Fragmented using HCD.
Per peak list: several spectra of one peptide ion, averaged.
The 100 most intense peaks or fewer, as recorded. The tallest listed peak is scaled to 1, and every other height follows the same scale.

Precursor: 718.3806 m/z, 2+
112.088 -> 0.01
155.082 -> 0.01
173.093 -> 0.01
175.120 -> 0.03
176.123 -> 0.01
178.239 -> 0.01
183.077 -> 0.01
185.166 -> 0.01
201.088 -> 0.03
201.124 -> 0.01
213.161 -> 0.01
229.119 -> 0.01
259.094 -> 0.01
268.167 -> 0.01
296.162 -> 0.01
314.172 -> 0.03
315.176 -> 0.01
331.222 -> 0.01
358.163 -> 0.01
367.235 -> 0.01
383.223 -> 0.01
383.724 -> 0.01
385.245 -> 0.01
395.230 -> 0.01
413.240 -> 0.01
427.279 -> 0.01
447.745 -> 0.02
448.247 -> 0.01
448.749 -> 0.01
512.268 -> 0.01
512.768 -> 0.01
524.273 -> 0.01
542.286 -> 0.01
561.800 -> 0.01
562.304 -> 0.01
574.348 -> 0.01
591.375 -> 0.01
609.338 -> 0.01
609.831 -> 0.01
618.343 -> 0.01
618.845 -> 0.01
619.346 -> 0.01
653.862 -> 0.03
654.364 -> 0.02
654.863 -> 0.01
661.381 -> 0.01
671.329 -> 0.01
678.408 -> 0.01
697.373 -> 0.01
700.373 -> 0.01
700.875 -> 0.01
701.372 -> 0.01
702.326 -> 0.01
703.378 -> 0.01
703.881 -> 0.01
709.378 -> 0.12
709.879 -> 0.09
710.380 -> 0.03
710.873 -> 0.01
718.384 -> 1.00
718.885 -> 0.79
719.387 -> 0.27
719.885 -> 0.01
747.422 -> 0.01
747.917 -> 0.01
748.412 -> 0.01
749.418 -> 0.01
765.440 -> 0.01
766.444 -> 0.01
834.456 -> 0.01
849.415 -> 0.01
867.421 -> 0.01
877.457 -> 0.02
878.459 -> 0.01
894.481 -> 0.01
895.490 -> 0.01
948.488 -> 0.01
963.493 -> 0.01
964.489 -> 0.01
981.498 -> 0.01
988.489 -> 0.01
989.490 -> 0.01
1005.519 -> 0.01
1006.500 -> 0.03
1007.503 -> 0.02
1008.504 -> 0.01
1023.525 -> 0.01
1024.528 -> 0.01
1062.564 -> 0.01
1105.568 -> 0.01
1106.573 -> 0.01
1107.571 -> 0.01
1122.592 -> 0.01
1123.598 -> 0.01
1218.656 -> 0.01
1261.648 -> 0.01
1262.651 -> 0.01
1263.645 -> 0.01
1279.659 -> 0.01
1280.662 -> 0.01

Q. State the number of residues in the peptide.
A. It has 12 residues.

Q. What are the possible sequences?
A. EALVEESSFLRR, probability 0.99

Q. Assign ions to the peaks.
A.
- 112.088: immonium R-NH3
- 173.093: a2
- 175.120: y1
- 176.123: y1 isotope
- 183.077: b2-H2O
- 185.166: LV-CO internal
- 201.088: b2
- 201.124: VE-CO internal
- 213.161: LV internal
- 229.119: VE internal
- 259.094: EE internal
- 296.162: b3-H2O
- 314.172: b3
- 315.176: b3 isotope
- 331.222: y2
- 358.163: VEE internal
- 383.223: y6(2+)
- 383.724: y6(2+) isotope
- 385.245: a4
- 395.230: b4-H2O
- 413.240: b4
- 427.279: y3-NH3
- 447.745: y7(2+)
- 448.247: y7(2+) isotope
- 448.749: y7(2+) 2nd isotope
- 512.268: y8(2+)
- 512.768: y8(2+) isotope
- 524.273: b5-H2O
- 542.286: b5
- 561.800: y9(2+)
- 562.304: y9(2+) isotope
- 574.348: y4-NH3
- 591.375: y4
- 609.338: y10-H2O(2+)
- 609.831: y10-NH3(2+)
- 618.343: y10(2+)
- 618.845: y10(2+) isotope
- 619.346: y10(2+) 2nd isotope
- 653.862: y11(2+)
- 654.364: y11(2+) isotope
- 654.863: y11(2+) 2nd isotope
- 661.381: y5-NH3
- 671.329: b6
- 678.408: y5
- 709.378: prec-H2O(2+)
- 709.879: prec-H2O(2+) isotope
- 710.380: prec-H2O(2+) 2nd isotope
- 710.873: prec-H2O(2+) 3rd isotope
- 718.384: prec(2+)
- 718.885: prec(2+) isotope
- 719.387: prec(2+) 2nd isotope
- 719.885: prec(2+) 3rd isotope
- 747.422: y6-H2O
- 748.412: y6-NH3
- 749.418: y6-NH3 isotope
- 765.440: y6
- 766.444: y6 isotope
- 877.457: y7-NH3
- 878.459: y7-NH3 isotope
- 894.481: y7
- 895.490: y7 isotope
- 1005.519: y8-H2O
- 1006.500: y8-NH3
- 1007.503: y8-NH3 isotope
- 1008.504: y8-NH3 2nd isotope
- 1023.525: y8
- 1024.528: y8 isotope
- 1122.592: y9
- 1123.598: y9 isotope
- 1218.656: y10-NH3
- 1261.648: b11
- 1262.651: b11 isotope
- 1263.645: b11 2nd isotope